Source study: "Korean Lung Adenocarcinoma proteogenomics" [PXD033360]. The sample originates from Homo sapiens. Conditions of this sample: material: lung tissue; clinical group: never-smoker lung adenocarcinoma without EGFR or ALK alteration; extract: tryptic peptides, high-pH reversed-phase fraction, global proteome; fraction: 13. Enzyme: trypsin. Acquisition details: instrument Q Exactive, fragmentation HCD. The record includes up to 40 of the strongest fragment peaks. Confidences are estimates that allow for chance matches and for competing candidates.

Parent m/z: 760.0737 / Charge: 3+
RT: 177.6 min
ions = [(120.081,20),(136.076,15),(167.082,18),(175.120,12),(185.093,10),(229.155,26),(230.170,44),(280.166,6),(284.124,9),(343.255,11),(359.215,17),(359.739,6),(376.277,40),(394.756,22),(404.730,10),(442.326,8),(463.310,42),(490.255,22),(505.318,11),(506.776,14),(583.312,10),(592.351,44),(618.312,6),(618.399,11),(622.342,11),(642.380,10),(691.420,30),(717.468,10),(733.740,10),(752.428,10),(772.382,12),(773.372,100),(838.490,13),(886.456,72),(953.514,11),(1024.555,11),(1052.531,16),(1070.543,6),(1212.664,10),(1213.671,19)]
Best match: [+229.1629]-EMPADLPSLAADFVESK[+229.1629]
Certainty: firm
Modifications: a TMT 6/10/11-plex tag on the N-terminus and a TMT 6/10/11-plex tag on K17
Molecular formula: C96[13C]8H166N20[15N]2O32S
Precursor mass error: +1.1 ppm
Cleavages seen: 12 of 16
Precursor neutral mass: 2277.199 Da
Peptide ends: one end was not made by the enzyme
Fragment assignments:
773.372: b5
886.456: b6
592.351: y3
230.170: whole tag
463.310: y2
376.277: y1
691.420: y4
490.255: b2
120.081: immonium F
167.082: int. PS-18
359.215: b1
1052.531: b8-18
838.490: y5
1024.555: y7
953.514: y6
185.093: int. PS
284.124: int. PAD
1070.543: b8